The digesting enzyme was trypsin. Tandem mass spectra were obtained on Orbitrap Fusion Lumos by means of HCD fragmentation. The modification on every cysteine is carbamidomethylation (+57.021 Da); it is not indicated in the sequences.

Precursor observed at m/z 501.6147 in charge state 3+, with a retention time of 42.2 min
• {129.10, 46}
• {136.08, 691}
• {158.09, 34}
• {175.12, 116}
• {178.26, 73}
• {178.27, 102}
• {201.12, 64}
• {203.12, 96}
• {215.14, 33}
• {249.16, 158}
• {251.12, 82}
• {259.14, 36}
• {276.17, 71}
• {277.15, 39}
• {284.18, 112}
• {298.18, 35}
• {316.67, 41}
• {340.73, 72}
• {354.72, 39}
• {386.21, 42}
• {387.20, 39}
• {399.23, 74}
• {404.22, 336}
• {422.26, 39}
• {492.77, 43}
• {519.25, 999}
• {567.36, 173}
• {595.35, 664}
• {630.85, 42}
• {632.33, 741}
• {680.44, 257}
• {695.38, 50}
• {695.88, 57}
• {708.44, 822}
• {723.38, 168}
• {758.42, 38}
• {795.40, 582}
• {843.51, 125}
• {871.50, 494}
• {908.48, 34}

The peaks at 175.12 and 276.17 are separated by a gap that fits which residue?
That is a gap of 101.05, so it matches threonine (T) (residue mass 101.05).

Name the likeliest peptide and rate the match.
  LERPVIYIDQTR | 99%

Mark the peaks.
136.08 -> Y immonium, 158.09 -> y1-NH3, 175.12 -> y1, 215.14 -> a2, 249.16 -> int(IY-CO), 251.12 -> y4-H2O++, 259.14 -> y2-NH3, 276.17 -> y2, 277.15 -> int(IY), 298.18 -> b5++, 316.67 -> y5++, 354.72 -> b6++, 386.21 -> y3-H2O, 387.20 -> y3-NH3, 399.23 -> b3, 404.22 -> y3, 519.25 -> y4, 567.36 -> a5, 595.35 -> b5, 630.85 -> y10++, 632.33 -> y5, 680.44 -> a6, 695.38 -> y11++, 695.88 -> y11++ isotope, 708.44 -> b6, 795.40 -> y6, 843.51 -> a7, 871.50 -> b7, 908.48 -> y7

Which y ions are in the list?
y1, y2, y3, y4, y5, y6, y7, y10 and y11.

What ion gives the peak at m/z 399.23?
Peak at m/z 399.23, assigned b3: the first 3 residues (LER), charge 1+.

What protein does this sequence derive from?
Amine oxidase (MAOB, A0A096P0S6, Papio anubis), residues 223 to 234.

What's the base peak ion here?
m/z 519.25 corresponds to y4, i.e. the last 4 residues (DQTR), charge 1+.